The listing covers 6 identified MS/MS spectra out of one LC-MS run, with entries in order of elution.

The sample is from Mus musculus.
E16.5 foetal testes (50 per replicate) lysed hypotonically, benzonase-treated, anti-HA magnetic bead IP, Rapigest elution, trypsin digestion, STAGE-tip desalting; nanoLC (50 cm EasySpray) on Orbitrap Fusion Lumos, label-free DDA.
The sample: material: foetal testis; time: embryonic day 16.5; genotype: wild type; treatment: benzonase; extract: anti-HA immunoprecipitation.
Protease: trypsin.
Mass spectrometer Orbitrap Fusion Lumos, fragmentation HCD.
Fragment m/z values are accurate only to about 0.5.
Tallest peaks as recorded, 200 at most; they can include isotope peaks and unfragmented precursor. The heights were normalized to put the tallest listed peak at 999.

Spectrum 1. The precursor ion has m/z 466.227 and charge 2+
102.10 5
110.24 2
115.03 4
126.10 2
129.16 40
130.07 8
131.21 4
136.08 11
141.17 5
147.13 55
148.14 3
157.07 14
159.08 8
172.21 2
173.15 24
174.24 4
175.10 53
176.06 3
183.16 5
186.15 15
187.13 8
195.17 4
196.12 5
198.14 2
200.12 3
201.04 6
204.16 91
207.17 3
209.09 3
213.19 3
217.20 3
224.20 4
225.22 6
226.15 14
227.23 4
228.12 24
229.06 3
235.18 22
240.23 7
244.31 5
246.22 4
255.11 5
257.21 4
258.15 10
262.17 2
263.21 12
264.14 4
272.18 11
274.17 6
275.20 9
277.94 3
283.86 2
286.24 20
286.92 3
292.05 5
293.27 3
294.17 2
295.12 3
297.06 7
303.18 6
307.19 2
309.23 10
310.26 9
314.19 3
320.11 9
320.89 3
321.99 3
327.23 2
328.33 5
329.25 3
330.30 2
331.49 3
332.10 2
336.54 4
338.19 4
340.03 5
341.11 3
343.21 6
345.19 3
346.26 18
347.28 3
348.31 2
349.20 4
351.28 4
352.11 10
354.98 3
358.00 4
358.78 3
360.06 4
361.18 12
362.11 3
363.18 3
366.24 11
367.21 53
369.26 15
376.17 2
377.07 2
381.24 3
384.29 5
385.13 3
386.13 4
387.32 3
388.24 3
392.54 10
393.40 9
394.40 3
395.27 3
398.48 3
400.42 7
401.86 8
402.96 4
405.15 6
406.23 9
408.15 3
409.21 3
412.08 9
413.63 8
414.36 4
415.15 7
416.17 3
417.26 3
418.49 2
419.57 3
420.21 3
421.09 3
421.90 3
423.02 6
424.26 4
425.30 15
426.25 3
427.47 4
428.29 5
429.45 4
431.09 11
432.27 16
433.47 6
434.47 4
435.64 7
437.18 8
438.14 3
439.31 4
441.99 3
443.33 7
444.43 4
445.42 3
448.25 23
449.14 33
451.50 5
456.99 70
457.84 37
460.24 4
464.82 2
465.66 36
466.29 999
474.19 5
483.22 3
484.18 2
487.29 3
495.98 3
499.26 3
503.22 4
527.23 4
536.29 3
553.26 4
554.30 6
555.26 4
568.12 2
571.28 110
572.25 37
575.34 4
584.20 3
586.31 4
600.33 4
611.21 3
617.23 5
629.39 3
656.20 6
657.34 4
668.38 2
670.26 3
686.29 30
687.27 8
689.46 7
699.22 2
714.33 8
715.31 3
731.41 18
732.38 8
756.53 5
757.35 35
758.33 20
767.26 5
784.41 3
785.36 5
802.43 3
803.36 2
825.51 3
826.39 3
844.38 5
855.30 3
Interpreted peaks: 147.13: y1 | 275.20: y2 | 346.26: y3 | 474.19: y4 | 571.28: y5 | 286.24: y5++ | 686.29: y6 | 757.35: y7 | 844.38: y8 | 175.10: b2 | 361.18: b4 | 785.36: b8 | 129.16: y1-H2O | 258.15: y2-NH3 | 157.07: b2-H2O | 228.12: b3-H2O | 456.99: parent-H2O++ | 362.11: b4 isotope | 572.25: y5 isotope | 687.27: y6 isotope | 758.33: y7 isotope
Peptide call: SSADPQAQK
Probability correct: 99%
Also possible: none
Explained intensity: 21%; Residues the ladder does not order: none

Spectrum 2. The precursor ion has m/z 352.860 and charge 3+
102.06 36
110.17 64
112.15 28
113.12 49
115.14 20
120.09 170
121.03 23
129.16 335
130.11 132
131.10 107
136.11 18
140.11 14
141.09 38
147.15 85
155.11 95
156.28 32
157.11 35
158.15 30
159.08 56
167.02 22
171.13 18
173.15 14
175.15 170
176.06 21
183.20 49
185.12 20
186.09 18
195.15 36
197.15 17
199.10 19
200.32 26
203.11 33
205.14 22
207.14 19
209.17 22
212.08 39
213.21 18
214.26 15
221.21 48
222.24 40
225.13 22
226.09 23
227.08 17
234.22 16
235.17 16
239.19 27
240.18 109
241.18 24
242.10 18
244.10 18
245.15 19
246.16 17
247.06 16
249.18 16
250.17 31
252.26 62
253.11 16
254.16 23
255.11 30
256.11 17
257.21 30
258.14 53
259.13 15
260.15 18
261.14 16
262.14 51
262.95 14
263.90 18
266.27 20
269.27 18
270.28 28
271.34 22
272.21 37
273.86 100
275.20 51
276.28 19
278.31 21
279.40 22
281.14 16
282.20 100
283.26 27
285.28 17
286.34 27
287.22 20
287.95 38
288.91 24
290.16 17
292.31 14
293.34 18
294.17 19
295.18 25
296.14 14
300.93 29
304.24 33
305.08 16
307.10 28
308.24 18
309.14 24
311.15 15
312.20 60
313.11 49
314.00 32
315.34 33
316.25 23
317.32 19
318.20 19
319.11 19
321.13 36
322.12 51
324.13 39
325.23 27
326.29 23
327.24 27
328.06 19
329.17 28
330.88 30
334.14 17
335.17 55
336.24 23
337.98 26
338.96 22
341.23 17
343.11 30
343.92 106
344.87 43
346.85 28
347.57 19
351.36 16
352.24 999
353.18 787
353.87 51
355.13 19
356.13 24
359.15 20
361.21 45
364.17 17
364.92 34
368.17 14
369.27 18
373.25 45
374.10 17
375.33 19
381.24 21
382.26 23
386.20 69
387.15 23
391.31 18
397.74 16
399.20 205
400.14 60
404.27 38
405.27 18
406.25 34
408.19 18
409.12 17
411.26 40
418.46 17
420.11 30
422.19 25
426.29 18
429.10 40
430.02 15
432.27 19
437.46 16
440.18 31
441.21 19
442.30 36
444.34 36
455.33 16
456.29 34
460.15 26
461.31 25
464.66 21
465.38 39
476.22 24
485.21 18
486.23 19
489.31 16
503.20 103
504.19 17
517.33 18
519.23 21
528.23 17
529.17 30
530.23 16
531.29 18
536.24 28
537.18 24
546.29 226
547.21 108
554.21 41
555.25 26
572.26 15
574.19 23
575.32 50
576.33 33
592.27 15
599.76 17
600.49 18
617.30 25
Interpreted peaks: 147.15: y1 | 275.20: y2 | 404.27: y3 | 503.20: y4 | 252.26: y4++ | 373.25: y6++ | 112.15: b1 | 183.20: b2 | 312.20: b3 | 440.18: b4 | 554.21: b5 | 327.24: b6++ | 129.16: y1-H2O | 155.11: a2 | 504.19: y4 isotope
Peptide call: (pyro)-QAEKNVEKK
Probability correct: 99%
Also possible: none
Explained intensity: 12%; Residues the ladder does not order: none

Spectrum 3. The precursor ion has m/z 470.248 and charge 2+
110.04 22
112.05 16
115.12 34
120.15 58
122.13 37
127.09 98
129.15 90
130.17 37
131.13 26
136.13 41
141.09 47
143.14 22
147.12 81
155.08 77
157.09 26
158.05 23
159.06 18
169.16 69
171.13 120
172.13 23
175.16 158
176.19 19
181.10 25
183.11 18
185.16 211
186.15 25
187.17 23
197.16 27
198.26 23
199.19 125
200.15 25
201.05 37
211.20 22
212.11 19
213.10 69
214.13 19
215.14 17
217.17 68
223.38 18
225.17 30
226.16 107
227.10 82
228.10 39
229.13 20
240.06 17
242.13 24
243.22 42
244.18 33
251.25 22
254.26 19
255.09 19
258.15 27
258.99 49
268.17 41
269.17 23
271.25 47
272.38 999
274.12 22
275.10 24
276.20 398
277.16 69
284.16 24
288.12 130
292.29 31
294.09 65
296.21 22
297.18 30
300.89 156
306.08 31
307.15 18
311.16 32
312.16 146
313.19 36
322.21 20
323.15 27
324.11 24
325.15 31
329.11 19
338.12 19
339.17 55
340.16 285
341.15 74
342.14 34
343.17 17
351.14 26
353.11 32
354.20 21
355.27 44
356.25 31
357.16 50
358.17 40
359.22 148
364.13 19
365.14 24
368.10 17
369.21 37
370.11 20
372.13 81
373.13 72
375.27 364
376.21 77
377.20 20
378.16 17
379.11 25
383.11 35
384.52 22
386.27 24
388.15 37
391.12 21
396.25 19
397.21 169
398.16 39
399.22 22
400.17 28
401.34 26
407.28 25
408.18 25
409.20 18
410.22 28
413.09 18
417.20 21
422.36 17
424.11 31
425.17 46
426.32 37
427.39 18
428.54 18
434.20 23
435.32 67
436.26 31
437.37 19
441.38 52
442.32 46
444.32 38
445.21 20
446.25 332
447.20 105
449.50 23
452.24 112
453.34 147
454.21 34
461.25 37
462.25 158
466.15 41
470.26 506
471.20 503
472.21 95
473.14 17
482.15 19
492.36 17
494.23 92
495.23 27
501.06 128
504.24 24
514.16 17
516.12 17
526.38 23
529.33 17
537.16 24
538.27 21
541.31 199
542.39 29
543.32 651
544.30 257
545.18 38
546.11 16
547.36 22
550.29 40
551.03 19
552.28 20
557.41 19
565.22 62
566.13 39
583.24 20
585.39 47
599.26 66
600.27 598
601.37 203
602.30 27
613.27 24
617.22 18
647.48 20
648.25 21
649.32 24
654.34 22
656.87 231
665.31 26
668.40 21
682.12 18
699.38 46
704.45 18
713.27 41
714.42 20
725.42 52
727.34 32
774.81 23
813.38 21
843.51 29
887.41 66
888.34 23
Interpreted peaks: 175.16: y1 | 276.20: y2 | 375.27: y3 | 446.25: y4 | 543.32: y5 | 272.38: y5++ | 600.27: y6 | 300.89: y6++ | 227.10: b2 | 340.16: b3 | 397.21: b4 | 494.23: b5 | 323.15: b3-NH3 | 199.19: a2 | 312.16: a3 | 376.21: y3 isotope | 398.16: b4 isotope | 447.20: y4 isotope | 495.23: b5 isotope | 544.30: y5 isotope | 601.37: y6 isotope
Peptide call: (pyro)-QDLGPAVTR
Probability correct: 99%
Also possible: none
Explained intensity: 40%; Residues the ladder does not order: Q1-D2

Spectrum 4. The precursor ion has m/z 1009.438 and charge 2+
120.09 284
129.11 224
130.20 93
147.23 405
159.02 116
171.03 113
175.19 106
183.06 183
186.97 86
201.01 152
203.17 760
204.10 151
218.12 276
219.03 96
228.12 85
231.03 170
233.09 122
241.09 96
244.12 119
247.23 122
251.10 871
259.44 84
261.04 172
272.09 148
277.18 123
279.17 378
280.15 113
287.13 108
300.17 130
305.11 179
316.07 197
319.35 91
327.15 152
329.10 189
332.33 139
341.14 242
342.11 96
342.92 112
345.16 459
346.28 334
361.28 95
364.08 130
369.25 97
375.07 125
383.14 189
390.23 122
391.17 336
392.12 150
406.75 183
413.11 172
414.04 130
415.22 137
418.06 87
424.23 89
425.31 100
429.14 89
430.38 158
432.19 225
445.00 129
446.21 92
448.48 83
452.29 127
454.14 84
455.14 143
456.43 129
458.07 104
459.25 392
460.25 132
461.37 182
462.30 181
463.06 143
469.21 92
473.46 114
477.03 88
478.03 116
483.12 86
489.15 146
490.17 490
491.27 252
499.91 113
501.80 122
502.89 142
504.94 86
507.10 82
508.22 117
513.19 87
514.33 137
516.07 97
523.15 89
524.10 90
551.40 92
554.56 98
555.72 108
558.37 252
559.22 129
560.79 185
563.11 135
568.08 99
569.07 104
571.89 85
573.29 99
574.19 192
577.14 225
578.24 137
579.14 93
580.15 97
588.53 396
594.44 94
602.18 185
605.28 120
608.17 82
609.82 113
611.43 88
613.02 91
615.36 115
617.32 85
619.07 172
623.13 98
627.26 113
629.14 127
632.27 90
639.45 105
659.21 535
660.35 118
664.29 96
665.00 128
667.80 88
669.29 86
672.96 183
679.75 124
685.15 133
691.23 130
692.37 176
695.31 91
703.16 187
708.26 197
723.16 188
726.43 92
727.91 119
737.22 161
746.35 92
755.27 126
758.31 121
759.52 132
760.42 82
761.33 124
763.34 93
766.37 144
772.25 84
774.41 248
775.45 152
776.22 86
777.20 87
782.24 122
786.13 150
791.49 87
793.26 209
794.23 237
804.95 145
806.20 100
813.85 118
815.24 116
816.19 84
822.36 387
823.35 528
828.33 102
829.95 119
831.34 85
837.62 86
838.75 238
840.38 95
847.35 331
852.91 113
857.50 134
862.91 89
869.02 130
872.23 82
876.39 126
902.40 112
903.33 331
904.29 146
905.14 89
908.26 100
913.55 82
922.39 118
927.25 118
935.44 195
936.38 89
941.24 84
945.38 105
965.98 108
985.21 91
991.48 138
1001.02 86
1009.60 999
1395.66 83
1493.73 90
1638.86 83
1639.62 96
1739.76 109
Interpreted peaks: 147.23: y1 | 218.12: y2 | 459.25: y4 | 588.53: y5 | 659.21: y6 | 774.41: y7 | 903.33: y8 | 1395.66: y12 | 1638.86: y15 | 1739.76: y16 | 279.17: b2 | 508.22: b5 | 623.13: b6 | 857.50: b8 | 129.11: y1-H2O | 261.04: b2-H2O | 490.17: b5-H2O | 605.28: b6-H2O | 692.37: b7-H2O | 251.10: a2 | 460.25: y4 isotope | 660.35: y6 isotope | 775.45: y7 isotope | 904.29: y8 isotope
Peptide call: FMTGADSFEEEDAELQAK
Probability correct: 99%
Also possible: none
Explained intensity: 20%; Residues the ladder does not order: F1-M2, G4-A5, S7-F8, L15-Q16

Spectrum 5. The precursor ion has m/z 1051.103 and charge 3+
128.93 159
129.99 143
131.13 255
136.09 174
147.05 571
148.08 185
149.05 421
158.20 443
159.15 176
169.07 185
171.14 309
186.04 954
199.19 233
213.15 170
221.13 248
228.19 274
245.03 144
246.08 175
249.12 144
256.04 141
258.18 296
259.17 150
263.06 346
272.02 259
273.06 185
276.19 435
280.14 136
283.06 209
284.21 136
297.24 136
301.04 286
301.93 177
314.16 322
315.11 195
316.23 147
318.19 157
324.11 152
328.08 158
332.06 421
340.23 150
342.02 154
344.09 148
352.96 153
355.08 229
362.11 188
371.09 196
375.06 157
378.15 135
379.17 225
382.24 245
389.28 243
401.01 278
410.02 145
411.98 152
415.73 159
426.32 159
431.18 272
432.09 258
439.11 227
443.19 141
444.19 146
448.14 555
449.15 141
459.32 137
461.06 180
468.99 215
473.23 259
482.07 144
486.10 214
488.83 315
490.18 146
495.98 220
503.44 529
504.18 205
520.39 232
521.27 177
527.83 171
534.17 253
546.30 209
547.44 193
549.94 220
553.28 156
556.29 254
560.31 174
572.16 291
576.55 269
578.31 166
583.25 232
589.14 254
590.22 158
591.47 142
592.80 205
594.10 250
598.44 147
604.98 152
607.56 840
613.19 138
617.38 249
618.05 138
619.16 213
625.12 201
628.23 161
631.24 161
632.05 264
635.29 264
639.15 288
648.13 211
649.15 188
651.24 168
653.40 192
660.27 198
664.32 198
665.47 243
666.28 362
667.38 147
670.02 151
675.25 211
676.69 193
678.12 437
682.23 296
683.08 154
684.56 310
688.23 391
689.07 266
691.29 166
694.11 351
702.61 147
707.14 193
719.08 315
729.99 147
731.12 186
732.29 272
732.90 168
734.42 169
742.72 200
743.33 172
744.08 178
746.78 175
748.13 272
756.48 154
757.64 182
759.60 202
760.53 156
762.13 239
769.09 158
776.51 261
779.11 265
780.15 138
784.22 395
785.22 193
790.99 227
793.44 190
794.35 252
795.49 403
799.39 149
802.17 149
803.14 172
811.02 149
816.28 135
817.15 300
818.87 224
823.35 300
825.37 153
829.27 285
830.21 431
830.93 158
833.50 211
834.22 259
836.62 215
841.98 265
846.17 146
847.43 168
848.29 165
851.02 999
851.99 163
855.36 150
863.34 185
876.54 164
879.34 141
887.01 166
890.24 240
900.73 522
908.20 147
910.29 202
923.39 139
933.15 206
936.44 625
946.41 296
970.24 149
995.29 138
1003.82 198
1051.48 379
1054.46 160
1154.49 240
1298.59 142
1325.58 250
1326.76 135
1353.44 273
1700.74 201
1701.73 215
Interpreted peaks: 147.05: y1 | 276.19: y2 | 389.28: y3 | 503.44: y4 | 666.28: y5 | 794.35: y6 | 923.39: y7 | 1054.46: y8 | 793.44: y13++ | 1700.74: y14 | 851.02: y14++ | 900.73: y15++ | 830.21: y21+++ | 186.04: b2 | 301.04: b3 | 448.14: b4 | 910.29: b8 | 784.22: b14++ | 169.07: b2-NH3 | 283.06: b3-H2O | 158.20: a2 | 136.09: immonium Y | 449.15: b4 isotope | 667.38: y5 isotope | 1701.73: y14 isotope
Peptide call: NADM(ox)SEDMQQDAVDC(cam)ATQAMEKYNIEK
Probability correct: 95%
Also possible: none
Explained intensity: 19%; Residues the ladder does not order: N1-A2, S5-E6, D7-M8, Q9-A12, C15-A19

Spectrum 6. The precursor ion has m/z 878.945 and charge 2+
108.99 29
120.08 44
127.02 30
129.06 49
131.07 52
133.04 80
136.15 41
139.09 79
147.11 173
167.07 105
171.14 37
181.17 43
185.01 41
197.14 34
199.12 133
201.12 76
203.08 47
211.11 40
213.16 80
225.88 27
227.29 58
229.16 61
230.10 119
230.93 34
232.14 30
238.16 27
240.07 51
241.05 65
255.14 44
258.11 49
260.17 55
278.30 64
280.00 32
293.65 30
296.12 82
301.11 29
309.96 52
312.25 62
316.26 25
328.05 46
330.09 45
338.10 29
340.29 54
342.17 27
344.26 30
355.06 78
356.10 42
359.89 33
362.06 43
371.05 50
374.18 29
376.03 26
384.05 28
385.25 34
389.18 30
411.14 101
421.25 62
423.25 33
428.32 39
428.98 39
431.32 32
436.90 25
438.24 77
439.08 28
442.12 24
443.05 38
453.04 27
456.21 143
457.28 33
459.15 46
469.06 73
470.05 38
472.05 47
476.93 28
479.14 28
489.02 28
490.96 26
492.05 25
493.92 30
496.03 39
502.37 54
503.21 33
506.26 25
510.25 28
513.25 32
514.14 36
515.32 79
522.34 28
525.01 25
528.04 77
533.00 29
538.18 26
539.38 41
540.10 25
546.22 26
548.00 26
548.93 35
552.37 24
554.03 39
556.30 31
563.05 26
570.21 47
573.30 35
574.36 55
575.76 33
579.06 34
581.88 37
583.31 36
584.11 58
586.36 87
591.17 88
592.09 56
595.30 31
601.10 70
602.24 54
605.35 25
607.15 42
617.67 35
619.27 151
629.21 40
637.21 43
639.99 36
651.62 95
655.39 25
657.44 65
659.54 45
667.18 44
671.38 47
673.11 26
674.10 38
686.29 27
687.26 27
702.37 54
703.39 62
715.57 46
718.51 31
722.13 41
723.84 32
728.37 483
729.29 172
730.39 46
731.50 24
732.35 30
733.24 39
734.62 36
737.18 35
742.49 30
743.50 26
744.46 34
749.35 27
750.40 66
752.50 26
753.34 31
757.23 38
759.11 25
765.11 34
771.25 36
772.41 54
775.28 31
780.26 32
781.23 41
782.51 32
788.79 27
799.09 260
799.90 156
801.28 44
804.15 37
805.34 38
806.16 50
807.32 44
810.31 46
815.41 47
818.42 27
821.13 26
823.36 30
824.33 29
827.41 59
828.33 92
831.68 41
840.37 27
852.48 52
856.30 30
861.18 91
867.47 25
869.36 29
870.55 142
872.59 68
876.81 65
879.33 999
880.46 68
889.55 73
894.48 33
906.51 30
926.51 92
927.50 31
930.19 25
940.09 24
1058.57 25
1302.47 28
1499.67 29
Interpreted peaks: 147.11: y1 | 260.17: y2 | 389.18: y3 | 502.37: y4 | 728.37: y6 | 827.41: y7 | 926.51: y8 | 750.40: y13++ | 799.09: y14++ | 258.11: b2 | 355.06: b3 | 456.21: b4 | 619.27: b5 | 129.06: y1-H2O | 240.07: b2-H2O | 438.24: b4-H2O | 133.04: a1 | 230.10: a2 | 591.17: a5 | 136.15: immonium Y | 439.08: b4-H2O isotope | 457.28: b4 isotope | 729.29: y6 isotope | 927.50: y8 isotope
Peptide call: C(cam)PPTYPDVVPEIELK
Probability correct: 99%
Also possible: none
Explained intensity: 22%; Residues the ladder does not order: P6-D7, P10-E11